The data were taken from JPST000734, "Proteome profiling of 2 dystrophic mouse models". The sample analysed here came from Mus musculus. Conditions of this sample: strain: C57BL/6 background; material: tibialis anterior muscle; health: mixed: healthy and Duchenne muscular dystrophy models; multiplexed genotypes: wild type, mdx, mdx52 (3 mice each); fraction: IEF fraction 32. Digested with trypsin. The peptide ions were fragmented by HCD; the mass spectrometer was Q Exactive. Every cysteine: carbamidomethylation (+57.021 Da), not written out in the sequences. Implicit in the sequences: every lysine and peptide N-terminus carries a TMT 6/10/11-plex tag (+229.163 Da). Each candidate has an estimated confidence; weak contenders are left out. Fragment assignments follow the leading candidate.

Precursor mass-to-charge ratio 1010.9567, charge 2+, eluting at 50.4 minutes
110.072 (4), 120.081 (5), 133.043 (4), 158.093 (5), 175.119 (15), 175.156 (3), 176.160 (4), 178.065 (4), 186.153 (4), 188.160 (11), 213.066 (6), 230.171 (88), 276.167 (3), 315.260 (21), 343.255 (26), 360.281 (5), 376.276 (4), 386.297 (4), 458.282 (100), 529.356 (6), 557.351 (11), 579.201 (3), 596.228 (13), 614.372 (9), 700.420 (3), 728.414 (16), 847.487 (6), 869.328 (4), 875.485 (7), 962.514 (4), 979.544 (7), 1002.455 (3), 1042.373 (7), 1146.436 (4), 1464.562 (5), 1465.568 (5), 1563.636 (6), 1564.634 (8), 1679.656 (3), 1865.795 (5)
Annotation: 120.081 -> imm F | 133.043 -> imm C(cam) | 158.093 -> y(1)-NH3+ | 175.119 -> y(1)+ | 230.171 -> whole tag | 276.167 -> y(2)+ | 315.260 -> a(1)+ | 343.255 -> b(1)+ | 458.282 -> b(2)+ | 529.356 -> a(3)+ | 557.351 -> b(3)+ | 579.201 -> y(4)-NH3+ | 596.228 -> y(4)+ | 614.372 -> b(4)+ | 700.420 -> a(5)+ | 728.414 -> b(5)+ | 847.487 -> a(6)+ | 869.328 -> y(7)+ | 875.485 -> b(6)+ | 962.514 -> b(7)+ | 1042.373 -> y(8)-NH3+ | 1146.436 -> y(9)+ | 1464.562 -> y(12)+ | 1465.568 -> y(12)+ M+1 | 1563.636 -> y(13)+ | 1564.634 -> y(13)+ M+1
Suggested sequence: LDVGNFSW[+3.9949]GSECCTR
Certainty: 90%
Mods: oxidation to kynurenine on W8
Monoisotopic mass: 2019.8982 Da
Mass error: +0.3 ppm
Backbone bonds with an ion: 11 of 14
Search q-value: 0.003
Protein match: Small ribosomal subunit protein eS8 (Rps8, P62242)
Position in protein: 60-74
Residues the ladder does not order: G9-E11